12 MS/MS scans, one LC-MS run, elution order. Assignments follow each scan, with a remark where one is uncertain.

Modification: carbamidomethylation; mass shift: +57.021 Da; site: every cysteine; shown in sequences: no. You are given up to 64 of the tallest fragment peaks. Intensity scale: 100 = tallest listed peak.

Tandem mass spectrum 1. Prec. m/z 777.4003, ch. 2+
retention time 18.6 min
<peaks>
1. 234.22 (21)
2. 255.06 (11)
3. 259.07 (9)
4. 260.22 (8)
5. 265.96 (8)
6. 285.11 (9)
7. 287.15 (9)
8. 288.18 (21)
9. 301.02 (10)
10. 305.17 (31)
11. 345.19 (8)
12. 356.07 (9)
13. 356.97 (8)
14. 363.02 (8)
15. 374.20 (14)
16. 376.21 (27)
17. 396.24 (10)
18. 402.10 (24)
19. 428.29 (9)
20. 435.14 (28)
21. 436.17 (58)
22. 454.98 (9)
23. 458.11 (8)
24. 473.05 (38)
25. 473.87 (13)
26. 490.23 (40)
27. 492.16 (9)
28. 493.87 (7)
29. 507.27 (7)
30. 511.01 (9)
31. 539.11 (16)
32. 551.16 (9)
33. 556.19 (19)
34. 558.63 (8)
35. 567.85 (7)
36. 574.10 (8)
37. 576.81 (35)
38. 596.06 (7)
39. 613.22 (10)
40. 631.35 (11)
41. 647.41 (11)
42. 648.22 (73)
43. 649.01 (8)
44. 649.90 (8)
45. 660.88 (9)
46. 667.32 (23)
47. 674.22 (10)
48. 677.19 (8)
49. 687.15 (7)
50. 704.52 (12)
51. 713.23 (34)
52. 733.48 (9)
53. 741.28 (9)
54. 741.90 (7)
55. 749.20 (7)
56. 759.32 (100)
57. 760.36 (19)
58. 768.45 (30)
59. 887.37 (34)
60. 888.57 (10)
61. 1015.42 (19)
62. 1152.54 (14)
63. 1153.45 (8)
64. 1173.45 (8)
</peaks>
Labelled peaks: 363.02 (y3 +ESK) | 492.16 (y4 +E) | 677.19 (y6 +GK) | 887.37 (y8 +PL) | 1015.42 (y10 +GA) | 1152.54 (y11 +H) | 576.81 (y11^2) | 402.10 (b5) | 539.11 (b6 +H) | 596.06 (b7 +G) | 667.32 (b8 +A) | 660.88 (b14^2) | 345.19 (y3-H2O) | 567.85 (y11-H2O^2) | 285.11 (b4-H2O) | 1173.45 (b13-H2O) | 374.20 (a5) | 768.45 (parent-H2O^2) | 1153.45 (y11 iso1)
Best match: GTSGVHGAPLGKEESK
Probability: 0.99
Other contenders: none found
Molecular formula: C65H108N20O24; Precursor error: +1.0 ppm; Source protein: Transketolase (tkt, P45694); Position in protein: 257-272; Species: Bacillus subtilis; Cleavage: one end was not made by the enzyme

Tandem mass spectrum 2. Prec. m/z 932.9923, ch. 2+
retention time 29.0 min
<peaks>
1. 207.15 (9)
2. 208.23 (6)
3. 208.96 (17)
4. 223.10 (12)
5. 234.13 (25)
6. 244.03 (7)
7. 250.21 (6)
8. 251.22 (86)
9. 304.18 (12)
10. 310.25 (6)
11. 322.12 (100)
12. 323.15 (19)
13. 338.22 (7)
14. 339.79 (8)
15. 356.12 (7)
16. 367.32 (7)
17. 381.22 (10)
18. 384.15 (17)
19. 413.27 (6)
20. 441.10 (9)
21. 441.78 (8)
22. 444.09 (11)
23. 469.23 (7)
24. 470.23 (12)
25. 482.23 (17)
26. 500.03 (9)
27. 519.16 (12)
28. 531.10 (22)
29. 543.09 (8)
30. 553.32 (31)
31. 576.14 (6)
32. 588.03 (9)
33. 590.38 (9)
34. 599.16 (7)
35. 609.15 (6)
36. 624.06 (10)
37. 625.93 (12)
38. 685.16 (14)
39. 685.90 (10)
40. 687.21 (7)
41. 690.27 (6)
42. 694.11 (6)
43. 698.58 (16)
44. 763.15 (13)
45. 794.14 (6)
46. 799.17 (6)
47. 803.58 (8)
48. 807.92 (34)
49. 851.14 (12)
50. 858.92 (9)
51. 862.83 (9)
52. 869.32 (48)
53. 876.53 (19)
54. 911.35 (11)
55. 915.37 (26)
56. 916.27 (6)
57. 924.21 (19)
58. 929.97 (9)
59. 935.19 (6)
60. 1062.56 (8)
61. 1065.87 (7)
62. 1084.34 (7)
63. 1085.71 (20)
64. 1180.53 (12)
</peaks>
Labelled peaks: 531.10 (y5) | 588.03 (y6 +G) | 685.16 (y7 +P) | 799.17 (y8 +N) | 1084.34 (y10 +RE) | 698.58 (y13^2 +PVD) | 251.22 (b2 +IH) | 322.12 (b3 +A) | 469.23 (b4 +F) | 590.38 (b10^2) | 911.35 (y9-NH3) | 304.18 (b3-H2O) | 223.10 (a2) | 441.10 (a4) | 924.21 (parent-NH3^2)
Best match: IHAFPVDRENPGPSSIK isolated at M+1
Probability: 0.60
Other contenders: IHAFPVDREN(+0.98)PGPSSIK [0.35]
A deamidated peptide is hard to tell from a heavier isotope of the unmodified one.
Source protein: 1-acyl-sn-glycerol-3-phosphate acyltransferase (plsC, O07584); Position in protein: 78-94; Species: Bacillus subtilis

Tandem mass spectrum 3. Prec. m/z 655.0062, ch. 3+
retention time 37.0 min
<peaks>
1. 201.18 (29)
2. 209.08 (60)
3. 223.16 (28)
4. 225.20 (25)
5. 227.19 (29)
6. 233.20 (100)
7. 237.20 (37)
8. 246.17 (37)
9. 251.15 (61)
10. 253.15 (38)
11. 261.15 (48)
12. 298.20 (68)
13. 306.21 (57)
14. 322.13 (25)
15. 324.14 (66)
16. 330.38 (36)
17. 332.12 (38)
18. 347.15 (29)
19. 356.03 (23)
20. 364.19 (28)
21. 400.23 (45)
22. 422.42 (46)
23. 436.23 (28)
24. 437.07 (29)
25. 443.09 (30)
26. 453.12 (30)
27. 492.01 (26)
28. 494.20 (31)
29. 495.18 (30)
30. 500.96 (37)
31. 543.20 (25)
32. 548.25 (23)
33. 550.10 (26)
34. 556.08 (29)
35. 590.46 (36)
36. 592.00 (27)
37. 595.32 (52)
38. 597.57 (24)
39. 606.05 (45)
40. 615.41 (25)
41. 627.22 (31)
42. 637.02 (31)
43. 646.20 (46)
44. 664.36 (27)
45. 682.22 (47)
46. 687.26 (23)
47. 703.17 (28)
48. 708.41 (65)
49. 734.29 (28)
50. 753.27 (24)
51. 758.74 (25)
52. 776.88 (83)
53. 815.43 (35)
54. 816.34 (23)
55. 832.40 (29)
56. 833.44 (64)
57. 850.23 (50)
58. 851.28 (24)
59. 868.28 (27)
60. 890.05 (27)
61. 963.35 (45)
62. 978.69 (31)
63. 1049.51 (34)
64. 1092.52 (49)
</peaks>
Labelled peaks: 246.17 (y2 +AR) | 347.15 (y3 +T) | 494.20 (y4 +F) | 595.32 (y5 +T) | 682.22 (y6 +S) | 753.27 (y7 +A) | 963.35 (y9 +LN(-17.03)) | 1092.52 (y10 +E) | 615.41 (y11^2 +H) | 708.41 (y13^2 +AD) | 776.88 (y14^2 +H) | 833.44 (y15^2 +L) | 556.08 (y15^3) | 890.05 (y16^2 +I) | 298.20 (b3 +ALI) | 734.29 (b7) | 436.23 (b8^2 +H) | 500.96 (b9^2 +E) | 606.05 (b11^2 +LN(-17.03)) | 832.40 (y8-H2O) | 548.25 (b5 or b10-H2O^2)
Best match: ALILHADHELN(-17.03)ASTFTAR
Probability: 0.75
Other contenders: anything else [0.25]

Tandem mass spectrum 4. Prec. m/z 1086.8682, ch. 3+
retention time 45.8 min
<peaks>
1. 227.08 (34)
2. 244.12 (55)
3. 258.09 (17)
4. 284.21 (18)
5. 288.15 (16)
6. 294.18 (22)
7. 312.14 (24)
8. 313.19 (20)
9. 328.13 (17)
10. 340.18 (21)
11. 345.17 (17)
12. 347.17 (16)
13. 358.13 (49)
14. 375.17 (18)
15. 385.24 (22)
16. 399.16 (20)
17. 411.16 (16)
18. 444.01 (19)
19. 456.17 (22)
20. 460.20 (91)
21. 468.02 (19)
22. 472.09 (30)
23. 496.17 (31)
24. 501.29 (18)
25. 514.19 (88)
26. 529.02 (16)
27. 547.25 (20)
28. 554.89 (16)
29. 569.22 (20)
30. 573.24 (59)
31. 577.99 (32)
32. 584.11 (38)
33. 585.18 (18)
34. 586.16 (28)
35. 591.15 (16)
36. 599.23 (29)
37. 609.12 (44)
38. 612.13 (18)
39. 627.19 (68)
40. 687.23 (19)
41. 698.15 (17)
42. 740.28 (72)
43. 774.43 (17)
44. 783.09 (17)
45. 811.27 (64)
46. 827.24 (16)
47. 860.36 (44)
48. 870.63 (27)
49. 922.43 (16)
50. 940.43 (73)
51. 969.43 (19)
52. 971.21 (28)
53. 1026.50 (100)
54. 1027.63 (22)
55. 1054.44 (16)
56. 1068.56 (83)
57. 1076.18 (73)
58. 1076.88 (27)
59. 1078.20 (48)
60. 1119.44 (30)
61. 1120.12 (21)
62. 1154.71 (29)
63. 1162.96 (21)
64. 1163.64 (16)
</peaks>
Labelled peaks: 244.12 (y2 +PK) | 358.13 (y3 +N) | 586.16 (y5 +LD) | 687.23 (y6 +T) | 1026.50 (y9 +PEL) | 577.99 (y10^2 +K) | 971.21 (y17^2) | 1076.18 (y19^2 +PI) | 1119.44 (y20^2 +S) | 1162.96 (y21^2 +S) | 375.17 (b4) | 227.08 (y2-NH3) | 340.18 (y3-H2O) | 456.17 (y4-NH3) | 569.22 (y5-NH3) | 472.09 (b5-NH3) | 1154.71 (y10 or y21-NH3^2)
Best match: ASTDNGTTDASSPITVTLDQEKPELTLDNPK
Probability: 0.90
Other contenders: none found
Molecular formula: C136H224N36O56; Precursor error: +1.3 ppm; Source protein: Bacillopeptidase F (bpr, P16397); Position in protein: 1222-1252; Species: Bacillus subtilis; Cleavage: one end was not made by the enzyme

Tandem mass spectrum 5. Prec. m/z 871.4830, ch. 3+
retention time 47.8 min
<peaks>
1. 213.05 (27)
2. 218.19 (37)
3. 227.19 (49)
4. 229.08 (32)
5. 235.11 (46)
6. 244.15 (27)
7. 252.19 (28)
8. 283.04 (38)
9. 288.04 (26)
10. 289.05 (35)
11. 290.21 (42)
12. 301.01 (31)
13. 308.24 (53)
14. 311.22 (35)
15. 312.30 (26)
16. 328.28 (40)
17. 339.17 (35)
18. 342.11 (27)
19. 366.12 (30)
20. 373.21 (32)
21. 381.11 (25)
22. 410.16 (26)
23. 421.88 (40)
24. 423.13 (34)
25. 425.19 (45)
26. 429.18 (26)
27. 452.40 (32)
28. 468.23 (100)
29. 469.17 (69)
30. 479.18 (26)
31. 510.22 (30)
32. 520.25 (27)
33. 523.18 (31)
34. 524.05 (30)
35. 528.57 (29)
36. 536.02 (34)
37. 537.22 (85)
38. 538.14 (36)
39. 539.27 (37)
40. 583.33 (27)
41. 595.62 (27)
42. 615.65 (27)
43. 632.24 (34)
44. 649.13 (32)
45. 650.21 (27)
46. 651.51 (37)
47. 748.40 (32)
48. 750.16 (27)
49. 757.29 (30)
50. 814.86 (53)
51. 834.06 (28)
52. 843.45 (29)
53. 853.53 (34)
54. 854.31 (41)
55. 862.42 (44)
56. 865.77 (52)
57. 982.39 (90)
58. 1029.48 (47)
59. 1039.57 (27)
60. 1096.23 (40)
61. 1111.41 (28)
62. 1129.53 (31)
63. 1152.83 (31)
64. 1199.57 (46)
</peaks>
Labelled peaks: 218.19 (y2 +AK) | 289.05 (y3 +A) | 1029.48 (y10) | 1199.57 (y12 +GL) | 982.39 (y19^2) | 1152.83 (y22^2 +NNI) | 308.24 (b3 +LGH) | 536.02 (b5 +NN) | 649.13 (b6 +I) | 537.22 (b10^2)
Best match: LGHNNIGTEHILLGLVREGEGIAAK isolated at M+1
Probability: 0.75
Other contenders: LGHNN(+0.98)IGTEHILLGLVREGEGIAAK [0.10]; LGHN(+0.98)NIGTEHILLGLVREGEGIAAK [0.05]
A deamidated peptide is hard to tell from a heavier isotope of the unmodified one.
Source protein: Negative regulator of genetic competence ClpC/MecB (clpC, P37571); Position in protein: 24-48; Species: Bacillus subtilis

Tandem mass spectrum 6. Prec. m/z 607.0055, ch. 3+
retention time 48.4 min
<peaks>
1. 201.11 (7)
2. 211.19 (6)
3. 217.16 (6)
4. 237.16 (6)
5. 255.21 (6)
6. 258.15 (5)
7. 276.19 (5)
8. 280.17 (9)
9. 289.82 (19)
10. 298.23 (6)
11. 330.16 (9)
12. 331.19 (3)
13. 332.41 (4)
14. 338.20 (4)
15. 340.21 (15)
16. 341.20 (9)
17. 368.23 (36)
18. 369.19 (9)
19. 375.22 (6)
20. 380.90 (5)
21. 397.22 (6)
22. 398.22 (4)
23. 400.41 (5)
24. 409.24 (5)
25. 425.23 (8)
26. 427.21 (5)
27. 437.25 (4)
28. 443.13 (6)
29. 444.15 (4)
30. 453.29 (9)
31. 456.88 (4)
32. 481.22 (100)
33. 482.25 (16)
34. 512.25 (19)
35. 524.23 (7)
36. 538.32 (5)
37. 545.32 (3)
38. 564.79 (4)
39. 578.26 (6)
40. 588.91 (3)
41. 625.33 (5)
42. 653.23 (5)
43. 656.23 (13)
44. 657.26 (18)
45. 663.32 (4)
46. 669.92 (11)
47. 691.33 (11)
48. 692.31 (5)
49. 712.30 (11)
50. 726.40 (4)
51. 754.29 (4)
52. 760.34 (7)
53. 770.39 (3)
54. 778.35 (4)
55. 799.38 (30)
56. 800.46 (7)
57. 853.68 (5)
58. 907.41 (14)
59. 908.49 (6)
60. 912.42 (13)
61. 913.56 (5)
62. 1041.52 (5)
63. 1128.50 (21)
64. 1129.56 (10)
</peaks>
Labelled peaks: 276.19 (y2 +EK) | 375.22 (y3 +V) | 512.25 (y4 +H) | 625.33 (y5 +L) | 712.30 (y6 +S) | 799.38 (y7 +S) | 912.42 (y8 +L) | 456.88 (y8^2) | 1041.52 (y9 +E) | 1128.50 (y10 +S) | 564.79 (y10^2) | 669.92 (y12^2 +PI) | 726.40 (y13^2 +I) | 368.23 (b4) | 481.22 (b5 +I) | 578.26 (b6 +P) | 289.82 (b6^2) | 691.33 (b7 +I) | 778.35 (b8 +S) | 907.41 (b9 +E) | 258.15 (y2-H2O) | 760.34 (b8-H2O) | 340.21 (a4) | 453.29 (a5) | 663.32 (a7) | 369.19 (b4 iso1) | 482.25 (b5 iso1) | 692.31 (b7 iso1) | 800.46 (y7 iso1) | 908.49 (b9 iso1) | 913.56 (y8 iso1) | 1129.56 (y10 iso1)
Best match: QS(-18.01)GIIPISELSSLHVEK
Probability: 0.85
Other contenders: anything else [0.15]
Molecular formula: C81H135N21O26; Precursor error: +3.3 ppm; Source protein: Small ribosomal subunit protein bS1 homolog (ypfD, P38494); Position in protein: 40-56; Species: Bacillus subtilis

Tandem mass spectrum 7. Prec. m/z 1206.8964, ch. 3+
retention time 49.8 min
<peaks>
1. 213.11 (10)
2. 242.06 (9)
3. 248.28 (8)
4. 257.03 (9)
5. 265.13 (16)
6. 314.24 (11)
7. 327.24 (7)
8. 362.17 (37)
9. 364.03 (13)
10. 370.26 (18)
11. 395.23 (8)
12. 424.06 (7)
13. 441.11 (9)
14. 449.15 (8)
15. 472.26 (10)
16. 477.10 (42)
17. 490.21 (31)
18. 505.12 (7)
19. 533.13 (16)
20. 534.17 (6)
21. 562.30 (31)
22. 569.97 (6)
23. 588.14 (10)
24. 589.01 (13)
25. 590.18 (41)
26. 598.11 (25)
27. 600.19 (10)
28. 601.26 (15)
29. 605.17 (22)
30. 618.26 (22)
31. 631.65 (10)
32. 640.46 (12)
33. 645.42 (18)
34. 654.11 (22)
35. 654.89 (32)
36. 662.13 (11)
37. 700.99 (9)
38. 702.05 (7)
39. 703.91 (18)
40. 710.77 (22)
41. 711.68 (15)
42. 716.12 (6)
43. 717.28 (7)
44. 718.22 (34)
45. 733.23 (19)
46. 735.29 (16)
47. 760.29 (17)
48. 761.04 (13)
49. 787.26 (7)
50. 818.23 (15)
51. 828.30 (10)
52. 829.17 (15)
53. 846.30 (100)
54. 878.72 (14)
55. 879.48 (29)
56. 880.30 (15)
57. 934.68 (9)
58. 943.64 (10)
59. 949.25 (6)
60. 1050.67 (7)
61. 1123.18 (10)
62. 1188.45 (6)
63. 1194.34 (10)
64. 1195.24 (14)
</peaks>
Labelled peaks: 248.28 (y2 +TK) | 395.23 (y3 +F) | 949.25 (y8) | 878.72 (y16^2) | 943.64 (y17^2 +E) | 733.23 (y20^3 +VLV) | 327.24 (b3 +GIR) | 490.21 (b4 +Y) | 605.17 (b5 +D) | 562.30 (b9^2) | 1194.34 (b10 +A) | 710.77 (b12^2 +LL) | 760.29 (b13^2 +V) | 787.26 (y6-H2O) | 472.26 (b4-H2O) | 588.14 (b5-NH3)
Best match: GIRYDCDQDALLVLVEPSGPACHTGSYSCFTK isolated at M+2
Probability: 0.50
Other contenders: GIRYDCDQDALIVLVEPSGPACHTGSYSCFTK isolated at M+2 [0.50]
These differ only by I and L, which have the same mass.

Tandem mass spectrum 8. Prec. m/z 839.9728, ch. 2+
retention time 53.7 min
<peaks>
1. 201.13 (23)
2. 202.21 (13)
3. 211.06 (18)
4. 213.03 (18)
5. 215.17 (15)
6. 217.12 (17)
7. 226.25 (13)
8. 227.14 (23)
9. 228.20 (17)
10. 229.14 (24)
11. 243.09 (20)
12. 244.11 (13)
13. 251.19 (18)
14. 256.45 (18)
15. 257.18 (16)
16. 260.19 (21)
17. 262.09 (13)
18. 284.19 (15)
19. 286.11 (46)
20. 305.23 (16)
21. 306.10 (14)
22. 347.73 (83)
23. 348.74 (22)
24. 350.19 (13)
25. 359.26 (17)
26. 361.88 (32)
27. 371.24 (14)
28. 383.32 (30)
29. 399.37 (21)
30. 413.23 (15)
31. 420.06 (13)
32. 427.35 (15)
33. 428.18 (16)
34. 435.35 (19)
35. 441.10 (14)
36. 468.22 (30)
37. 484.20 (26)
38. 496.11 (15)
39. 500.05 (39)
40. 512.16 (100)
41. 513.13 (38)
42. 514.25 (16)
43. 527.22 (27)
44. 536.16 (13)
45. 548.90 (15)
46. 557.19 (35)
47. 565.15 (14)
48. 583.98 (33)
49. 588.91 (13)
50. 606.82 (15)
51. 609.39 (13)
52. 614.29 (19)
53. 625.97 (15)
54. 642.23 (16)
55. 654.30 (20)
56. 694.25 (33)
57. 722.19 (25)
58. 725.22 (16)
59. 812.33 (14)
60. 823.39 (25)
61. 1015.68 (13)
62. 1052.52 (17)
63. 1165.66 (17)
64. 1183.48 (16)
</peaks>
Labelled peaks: 383.32 (y3 +HVK) | 823.39 (y7) | 229.14 (b2 +DI) | 286.11 (b3 +G) | 399.37 (b4 +I) | 1183.48 (b12) | 211.06 (b2-H2O) | 201.13 (a2) | 371.24 (a4) | 496.11 (b5-H2O or y4) | 609.39 (y5 or b6-H2O) | 1052.52 (y10 or b11-H2O) | 1165.66 (y11 or b12-H2O)
Best match: DIGIDLGTAN(+0.98)VLIHVK
Probability: 0.95
Other contenders: none found
Molecular formula: C75H127N19O24; Precursor error: +0.5 ppm; Source protein: Cell shape-determining protein Mbl (mbl, P39751); Position in protein: 5-20; Species: Bacillus subtilis

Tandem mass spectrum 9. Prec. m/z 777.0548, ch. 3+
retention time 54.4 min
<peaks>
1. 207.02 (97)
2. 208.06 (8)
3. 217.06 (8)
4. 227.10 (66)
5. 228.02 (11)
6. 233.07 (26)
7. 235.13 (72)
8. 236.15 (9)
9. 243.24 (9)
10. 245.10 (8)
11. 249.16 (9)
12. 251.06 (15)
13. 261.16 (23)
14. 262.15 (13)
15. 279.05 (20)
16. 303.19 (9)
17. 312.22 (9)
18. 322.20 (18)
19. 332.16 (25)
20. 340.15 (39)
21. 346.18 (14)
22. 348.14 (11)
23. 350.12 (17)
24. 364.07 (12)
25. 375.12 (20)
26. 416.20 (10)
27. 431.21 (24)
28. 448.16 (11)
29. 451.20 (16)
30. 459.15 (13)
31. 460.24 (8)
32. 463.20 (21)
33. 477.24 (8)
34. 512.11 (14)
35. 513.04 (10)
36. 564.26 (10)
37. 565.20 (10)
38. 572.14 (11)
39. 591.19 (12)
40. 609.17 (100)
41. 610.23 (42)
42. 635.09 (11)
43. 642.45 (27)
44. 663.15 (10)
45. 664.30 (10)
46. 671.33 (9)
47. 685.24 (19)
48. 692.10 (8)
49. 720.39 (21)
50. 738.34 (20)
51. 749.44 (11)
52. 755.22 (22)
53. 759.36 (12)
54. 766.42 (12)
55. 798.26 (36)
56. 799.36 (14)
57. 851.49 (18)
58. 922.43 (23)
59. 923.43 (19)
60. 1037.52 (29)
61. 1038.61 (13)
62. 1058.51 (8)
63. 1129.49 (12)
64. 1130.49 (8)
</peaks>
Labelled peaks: none
Best match: no peptide assigned

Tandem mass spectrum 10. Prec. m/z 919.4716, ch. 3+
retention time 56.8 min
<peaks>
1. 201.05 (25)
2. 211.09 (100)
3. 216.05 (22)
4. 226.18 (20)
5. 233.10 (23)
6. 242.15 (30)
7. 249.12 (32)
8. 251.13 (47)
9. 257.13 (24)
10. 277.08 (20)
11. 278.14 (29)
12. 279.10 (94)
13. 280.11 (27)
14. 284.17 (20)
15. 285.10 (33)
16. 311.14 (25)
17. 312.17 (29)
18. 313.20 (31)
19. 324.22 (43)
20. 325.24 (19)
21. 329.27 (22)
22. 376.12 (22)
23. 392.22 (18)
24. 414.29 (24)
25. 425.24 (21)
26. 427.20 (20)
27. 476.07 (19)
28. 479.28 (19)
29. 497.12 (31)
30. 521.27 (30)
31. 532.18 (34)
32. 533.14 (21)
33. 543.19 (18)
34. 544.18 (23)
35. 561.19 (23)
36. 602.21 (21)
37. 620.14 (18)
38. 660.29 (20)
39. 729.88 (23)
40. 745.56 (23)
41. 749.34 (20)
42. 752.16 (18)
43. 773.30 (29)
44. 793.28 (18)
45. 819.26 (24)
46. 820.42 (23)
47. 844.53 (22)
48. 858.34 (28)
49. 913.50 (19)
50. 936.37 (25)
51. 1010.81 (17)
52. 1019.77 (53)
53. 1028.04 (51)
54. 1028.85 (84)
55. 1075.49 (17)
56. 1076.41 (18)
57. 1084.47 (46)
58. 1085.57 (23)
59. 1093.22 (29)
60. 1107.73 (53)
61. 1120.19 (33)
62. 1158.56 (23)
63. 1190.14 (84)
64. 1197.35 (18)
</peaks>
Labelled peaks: 532.18 (y5) | 660.29 (y6 +Q) | 773.30 (y7 +L) | 844.53 (y8 +A) | 1028.04 (y19^2) | 1084.47 (y20^2 +L) | 279.10 (b2 +YD) | 819.26 (b15^2) | 201.05 (y2-NH3) | 251.13 (a2)
Best match: YDVPLLPVDSEHSAIFQALQGEQAK isolated at M+1
Probability: 0.60
Other contenders: anything else [0.40]

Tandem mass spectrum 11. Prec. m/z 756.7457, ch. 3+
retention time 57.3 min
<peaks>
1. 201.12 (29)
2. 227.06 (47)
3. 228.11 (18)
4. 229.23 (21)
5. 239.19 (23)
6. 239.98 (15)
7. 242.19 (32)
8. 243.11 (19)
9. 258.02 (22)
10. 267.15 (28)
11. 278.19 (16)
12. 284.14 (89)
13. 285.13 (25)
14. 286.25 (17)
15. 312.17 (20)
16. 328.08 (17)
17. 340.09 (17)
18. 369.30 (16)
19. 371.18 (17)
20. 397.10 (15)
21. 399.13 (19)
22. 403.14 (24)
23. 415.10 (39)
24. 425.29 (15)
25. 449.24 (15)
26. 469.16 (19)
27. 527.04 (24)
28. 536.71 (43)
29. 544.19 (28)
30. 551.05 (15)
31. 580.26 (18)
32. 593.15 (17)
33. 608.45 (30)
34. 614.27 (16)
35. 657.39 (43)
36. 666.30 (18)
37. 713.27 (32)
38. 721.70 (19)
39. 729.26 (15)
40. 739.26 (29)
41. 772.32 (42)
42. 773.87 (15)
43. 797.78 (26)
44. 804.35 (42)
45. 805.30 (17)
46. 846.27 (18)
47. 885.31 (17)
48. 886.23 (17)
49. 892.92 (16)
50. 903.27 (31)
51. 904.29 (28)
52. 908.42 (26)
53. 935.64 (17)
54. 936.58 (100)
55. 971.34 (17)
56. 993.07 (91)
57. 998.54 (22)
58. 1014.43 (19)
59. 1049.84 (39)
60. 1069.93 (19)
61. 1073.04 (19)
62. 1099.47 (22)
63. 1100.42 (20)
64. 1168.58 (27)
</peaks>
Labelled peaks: none
Best match: none found

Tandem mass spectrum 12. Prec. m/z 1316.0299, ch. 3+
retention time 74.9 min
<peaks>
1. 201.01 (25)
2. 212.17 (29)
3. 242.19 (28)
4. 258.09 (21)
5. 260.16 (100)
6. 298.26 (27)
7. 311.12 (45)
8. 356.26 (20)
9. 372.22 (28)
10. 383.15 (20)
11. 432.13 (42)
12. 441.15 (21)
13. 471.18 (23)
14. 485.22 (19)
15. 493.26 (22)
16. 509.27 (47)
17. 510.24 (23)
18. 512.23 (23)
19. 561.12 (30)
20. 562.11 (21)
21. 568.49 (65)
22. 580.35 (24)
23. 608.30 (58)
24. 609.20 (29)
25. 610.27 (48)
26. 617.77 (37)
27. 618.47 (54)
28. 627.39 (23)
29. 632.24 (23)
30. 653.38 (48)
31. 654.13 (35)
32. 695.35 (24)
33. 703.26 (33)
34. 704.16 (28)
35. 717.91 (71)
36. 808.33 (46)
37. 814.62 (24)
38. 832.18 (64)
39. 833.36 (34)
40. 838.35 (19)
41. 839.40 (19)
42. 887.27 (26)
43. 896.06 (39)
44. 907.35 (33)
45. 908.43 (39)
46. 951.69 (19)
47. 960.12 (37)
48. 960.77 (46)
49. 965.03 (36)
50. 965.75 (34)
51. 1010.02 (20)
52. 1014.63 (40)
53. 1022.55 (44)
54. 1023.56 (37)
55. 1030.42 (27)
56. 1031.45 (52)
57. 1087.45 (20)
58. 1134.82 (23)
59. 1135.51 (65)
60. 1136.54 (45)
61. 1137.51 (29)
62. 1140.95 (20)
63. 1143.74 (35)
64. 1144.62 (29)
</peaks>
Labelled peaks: 260.16 (y2 +LK) | 432.13 (y4 +GD) | 561.12 (y5 +E) | 632.24 (y6 +A) | 703.26 (y7 +A) | 832.18 (y8 +E) | 1030.42 (y9 +K(+70.04)) | 1143.74 (y10 +L) | 814.62 (y15^2) | 965.03 (y18^2 +TAE) | 1014.63 (y19^2 +V) | 838.35 (y23^3) | 298.26 (b3 +VPT) | 509.27 (b5 +PN) | 608.30 (b6 +V) | 695.35 (b7 +S) | 808.33 (b8 +L) | 907.35 (b9 +V) | 1022.55 (b10 +D) | 1135.51 (b11 +L) | 960.12 (b18^2) | 1010.02 (b19^2 +V) | 242.19 (y2-H2O) | 580.35 (a6) | 609.20 (b6 iso1) | 833.36 (y8 iso1) | 1136.54 (b11 iso1) | 1144.62 (y10 iso1)
Best match: VPTPNVSLVDLVAELNQEVTAEEVNAALK(+70.04)EAAEGDLK
Probability: 0.80
Other contenders: anything else [0.20]

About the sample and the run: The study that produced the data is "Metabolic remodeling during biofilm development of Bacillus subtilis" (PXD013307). The sample under study is from Bacillus subtilis subsp. subtilis NCIB 3610 = ATCC 6051 = DSM 10. Conditions of this sample: strain: NCIB 3610; material: pellicle biofilm cells; time: 28 h. Protein digestion was performed with trypsin. MS/MS fragmentation: HCD. Expect fragment mass errors of up to 0.5 m/z.